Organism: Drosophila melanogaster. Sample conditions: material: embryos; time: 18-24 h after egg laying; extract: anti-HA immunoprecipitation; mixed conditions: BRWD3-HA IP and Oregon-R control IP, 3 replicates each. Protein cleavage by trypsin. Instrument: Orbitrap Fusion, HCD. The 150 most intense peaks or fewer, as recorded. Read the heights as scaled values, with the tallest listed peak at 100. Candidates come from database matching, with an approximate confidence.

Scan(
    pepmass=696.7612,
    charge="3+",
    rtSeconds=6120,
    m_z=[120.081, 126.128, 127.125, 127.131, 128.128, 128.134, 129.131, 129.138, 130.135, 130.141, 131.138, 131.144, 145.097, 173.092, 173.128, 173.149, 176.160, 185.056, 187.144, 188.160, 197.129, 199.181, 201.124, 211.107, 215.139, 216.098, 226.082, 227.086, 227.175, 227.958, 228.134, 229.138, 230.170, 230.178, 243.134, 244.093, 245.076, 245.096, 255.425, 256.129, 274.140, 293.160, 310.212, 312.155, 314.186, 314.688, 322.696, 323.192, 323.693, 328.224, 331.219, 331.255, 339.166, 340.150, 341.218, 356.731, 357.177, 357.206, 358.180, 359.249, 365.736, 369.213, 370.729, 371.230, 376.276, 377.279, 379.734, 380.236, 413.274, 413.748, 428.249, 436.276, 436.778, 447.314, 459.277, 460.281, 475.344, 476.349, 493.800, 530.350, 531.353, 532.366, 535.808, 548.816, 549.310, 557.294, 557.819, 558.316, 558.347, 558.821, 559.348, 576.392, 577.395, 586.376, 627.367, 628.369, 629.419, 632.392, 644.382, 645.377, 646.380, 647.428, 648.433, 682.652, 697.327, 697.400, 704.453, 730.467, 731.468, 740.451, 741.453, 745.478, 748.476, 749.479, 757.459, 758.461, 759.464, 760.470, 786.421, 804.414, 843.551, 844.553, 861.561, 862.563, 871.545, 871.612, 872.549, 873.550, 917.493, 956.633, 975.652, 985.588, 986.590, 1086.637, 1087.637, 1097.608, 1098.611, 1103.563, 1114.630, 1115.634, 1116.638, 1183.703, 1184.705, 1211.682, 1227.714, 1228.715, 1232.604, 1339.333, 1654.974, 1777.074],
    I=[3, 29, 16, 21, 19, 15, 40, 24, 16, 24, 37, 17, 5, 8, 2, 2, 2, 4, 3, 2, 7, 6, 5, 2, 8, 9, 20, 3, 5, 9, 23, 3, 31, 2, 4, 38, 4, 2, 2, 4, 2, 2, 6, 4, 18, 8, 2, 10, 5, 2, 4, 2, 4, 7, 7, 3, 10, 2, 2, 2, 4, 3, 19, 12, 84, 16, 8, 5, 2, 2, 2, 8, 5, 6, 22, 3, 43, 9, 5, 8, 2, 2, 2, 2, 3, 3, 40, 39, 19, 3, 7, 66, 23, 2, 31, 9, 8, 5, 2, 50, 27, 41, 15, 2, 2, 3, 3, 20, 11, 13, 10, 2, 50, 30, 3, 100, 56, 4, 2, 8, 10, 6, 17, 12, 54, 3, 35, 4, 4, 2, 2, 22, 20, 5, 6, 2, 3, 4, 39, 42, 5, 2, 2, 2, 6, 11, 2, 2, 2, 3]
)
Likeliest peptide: [+229.1629]-TQVSLLNELLTATVK[+229.1629]
ID confidence: 99%
Molecular formula: C88[13C]8H168N20[15N]2O28
Calculated mass: 2087.2608 Da
Precursor mass error: +0.5 ppm
Explained intensity: 82%
Cleavages seen: 14 of 14
Residues whose order the peaks leave open: none
Marked peaks:
b5: 758.46
y1: 376.28
y3: 576.39
b5+i: 759.46
b6: 871.55
b4: 645.38
y5: 748.48
y2: 475.34
b8+i: 1115.63
y4: 647.43
tag reporter: 129.13
b8: 1114.63
internal NE: 244.09
tag reporter: 131.14
b6+i: 872.55
whole tag: 230.17
b4-H2O: 627.37
y5+i: 749.48
tag reporter: 126.13
b4+i: 646.38
tag reporter: 129.14
tag reporter: 130.14
internal QV: 228.13
y3+i: 577.40
b2: 459.28
b7: 985.59
tag reporter: 127.13
y5-H2O: 730.47
b7+i: 986.59
internal NE-H2O: 226.08
b3: 558.35
tag reporter: 128.13
tag reporter: 131.14
y6: 861.56
tag reporter: 130.14
y1+i: 377.28
tag reporter: 127.13
tag reporter: 128.13
y4+i: 648.43
b5-H2O: 740.45
y6+i: 862.56
y5-H2O+i: 731.47
y6-H2O: 843.55
b5-H2O+i: 741.45
internal LNE: 357.18
y2+i: 476.35
internal NE-CO: 216.10
b4-H2O+i: 628.37
internal LT: 215.14
y4-H2O: 629.42
a3: 530.35
internal TA: 173.09
internal LT-H2O: 197.13
internal LLN: 341.22
b3+i: 559.35
b9: 1227.71
internal LL-CO: 199.18
internal LLT-H2O: 310.21
a8+i: 1087.64
y6-H2O+i: 844.55
internal LL: 227.18
b8+2i: 1116.64
internal SL: 201.12
internal TA-CO: 145.10
a8: 1086.64
y5-H2O^2: 365.74
internal EL: 243.13
internal TAT-H2O: 256.13
b1: 331.22
internal LNE-H2O: 339.17
b6+2i: 873.55
b5+2i: 760.47
b2+i: 460.28
b8-NH3+i: 1098.61
internal LT-CO: 187.14
y12-NH3^2: 757.46
internal QV+i: 229.14
internal NE-H2O+i: 227.09
internal SL-CO: 173.13
b8-NH3: 1097.61
internal LNE+i: 358.18
internal LLT: 328.22
y7-H2O: 956.63
y1-NH3: 359.25
a3+i: 531.35
internal NE+i: 245.10
internal QVSL: 428.25
internal VSLL: 413.27
internal TAT: 274.14